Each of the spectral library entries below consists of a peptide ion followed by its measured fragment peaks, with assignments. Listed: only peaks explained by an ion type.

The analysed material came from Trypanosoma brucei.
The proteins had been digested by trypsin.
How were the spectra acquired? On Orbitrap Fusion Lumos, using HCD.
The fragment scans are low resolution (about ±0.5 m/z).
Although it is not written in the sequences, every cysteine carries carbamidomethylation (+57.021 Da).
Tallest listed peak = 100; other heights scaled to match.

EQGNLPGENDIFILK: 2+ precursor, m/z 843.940
147.0  15.0 y1,
240.1  53.7 b2-H2O,
258.1  12.5 b2,
260.2  14.6 y2,
297.1  10.3 b3-H2O,
373.3  7.0 y3,
411.2  22.9 b4-H2O,
429.2  9.4 b4,
520.4  19.3 y4,
521.4  6.7 y4 isotope,
524.3  30.3 b5-H2O,
542.3  9.4 b5,
573.5  17.2 y10^2+,
633.4  10.1 y5,
862.6  7.7 y7,
1048.6  12.2 y9,
1049.6  7.2 y9 isotope,
1128.7  5.5 y10-NH3,
1145.7  100.0 y10,
1146.7  71.2 y10 isotope,
1258.8  5.5 y11,
1429.9  8.6 y13,
1430.8  6.6 y13 isotope
Reliability: confident

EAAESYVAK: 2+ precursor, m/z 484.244
102.1  49.3 a1,
129.1  65.7 y1-H2O,
136.1  51.0 immonium Y,
147.1  42.4 y1,
173.1  73.9 a2,
183.1  32.7 b2-H2O,
200.2  18.4 y2-H2O,
201.1  60.0 b2,
218.2  76.6 y2,
254.1  14.4 b3-H2O,
272.2  100.0 b3,
317.2  39.8 y3,
383.2  13.8 b4-H2O,
480.3  17.4 y4,
567.3  60.4 y5,
568.3  15.3 y5 isotope,
678.4  25.2 y6-H2O,
696.4  28.7 y6,
767.5  24.4 y7
Reliability: confident